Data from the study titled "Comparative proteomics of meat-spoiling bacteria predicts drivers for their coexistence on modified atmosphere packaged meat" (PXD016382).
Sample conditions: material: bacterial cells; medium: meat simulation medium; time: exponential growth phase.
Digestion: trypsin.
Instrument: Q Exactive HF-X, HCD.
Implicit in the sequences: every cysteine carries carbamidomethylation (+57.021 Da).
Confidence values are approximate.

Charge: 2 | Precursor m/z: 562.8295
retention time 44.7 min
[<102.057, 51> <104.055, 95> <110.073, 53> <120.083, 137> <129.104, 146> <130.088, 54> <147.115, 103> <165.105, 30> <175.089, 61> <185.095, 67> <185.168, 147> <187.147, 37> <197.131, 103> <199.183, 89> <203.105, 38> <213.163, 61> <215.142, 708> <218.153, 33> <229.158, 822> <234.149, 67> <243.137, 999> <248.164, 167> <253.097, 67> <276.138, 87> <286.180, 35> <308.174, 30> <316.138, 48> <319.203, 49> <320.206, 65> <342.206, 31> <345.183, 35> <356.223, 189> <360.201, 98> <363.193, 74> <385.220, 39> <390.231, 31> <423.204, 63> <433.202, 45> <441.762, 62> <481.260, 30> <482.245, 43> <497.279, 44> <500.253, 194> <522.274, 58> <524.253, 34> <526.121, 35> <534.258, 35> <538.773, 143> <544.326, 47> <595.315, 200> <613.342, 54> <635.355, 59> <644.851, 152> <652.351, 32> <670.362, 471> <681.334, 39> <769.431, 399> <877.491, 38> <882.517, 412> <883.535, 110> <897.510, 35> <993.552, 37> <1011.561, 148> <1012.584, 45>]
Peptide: IEIVGIHDTK - almost certain
Molecular formula: C50H85N13O16; Monoisotopic mass: 1123.6237 Da; Mass error: +18.4 ppm; Share of listed intensity explained: 62%; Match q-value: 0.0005
Peaks accounted for: 102.057: immonium E, 110.073: immonium H, 129.104: y_1-H2O, 130.088: y_1-NH3, 147.115: y_1, 185.168: internal IV-CO, 213.163: internal IV, 215.142: a_2, 243.137: b_2, 248.164: y_2, 253.097: internal HD, 308.174: internal GIH, 342.206: internal EIV, 345.183: y_3-H2O, 356.223: b_3, 363.193: y_3, 385.220: y_7++, 423.204: internal GIHD, 441.762: y_8++, 482.245: y_4-H2O, 497.279: y_9-H2O++, 500.253: y_4, 613.342: y_5, 652.351: y_6-H2O, 670.362: y_6, 769.431: y_7, 877.491: b_8, 882.517: y_8, 993.552: y_9-H2O, 1011.561: y_9